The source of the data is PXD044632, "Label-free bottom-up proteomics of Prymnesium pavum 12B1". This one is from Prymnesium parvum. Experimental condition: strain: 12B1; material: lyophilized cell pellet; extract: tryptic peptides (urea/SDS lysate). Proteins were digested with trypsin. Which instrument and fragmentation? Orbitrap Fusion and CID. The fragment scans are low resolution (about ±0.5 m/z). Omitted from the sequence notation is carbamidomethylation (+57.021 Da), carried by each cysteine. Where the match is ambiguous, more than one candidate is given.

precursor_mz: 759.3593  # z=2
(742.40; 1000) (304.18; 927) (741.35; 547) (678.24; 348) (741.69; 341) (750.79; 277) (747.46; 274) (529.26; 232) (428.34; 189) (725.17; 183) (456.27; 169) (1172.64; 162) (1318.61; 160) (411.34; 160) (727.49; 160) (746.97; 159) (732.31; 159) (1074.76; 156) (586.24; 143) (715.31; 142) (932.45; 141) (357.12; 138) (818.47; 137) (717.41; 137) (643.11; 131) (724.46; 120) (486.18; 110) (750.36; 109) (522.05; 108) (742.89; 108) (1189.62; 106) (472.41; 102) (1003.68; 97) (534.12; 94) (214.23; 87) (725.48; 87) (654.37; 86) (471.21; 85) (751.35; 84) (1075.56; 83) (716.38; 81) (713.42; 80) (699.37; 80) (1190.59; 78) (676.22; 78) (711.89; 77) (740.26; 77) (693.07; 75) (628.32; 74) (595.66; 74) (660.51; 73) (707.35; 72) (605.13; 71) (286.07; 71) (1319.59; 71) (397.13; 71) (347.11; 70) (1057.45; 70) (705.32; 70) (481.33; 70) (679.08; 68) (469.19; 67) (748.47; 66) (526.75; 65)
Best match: AKEDAANAAAEETAR (0.99)
Mods: none; Elemental formula: C60H100N20O26; Monoisotopic mass: 1516.7118 Da; Error: -5.1 ppm; Share of listed intensity explained: 20%; Cleavages seen: 11 of 14; Source protein: Uncharacterized protein (AB1Y20_001093, A0AB34JCY3); Location: 372-386; Species: Prymnesium parvum
Peak identities: y7 at 747.46, y13 at 1318.61, y11 at 1074.76, b6 at 586.24, y9 at 932.45, y8 at 818.47, prec-18^2 at 750.36, b11^2 at 522.05, y12 at 1189.62, y10 at 1003.68, y12 isotope at 1190.59, y6 at 676.22, y5 at 605.13, y13 isotope at 1319.59, y3 at 347.11, y11-17 at 1057.45, y7 isotope at 748.47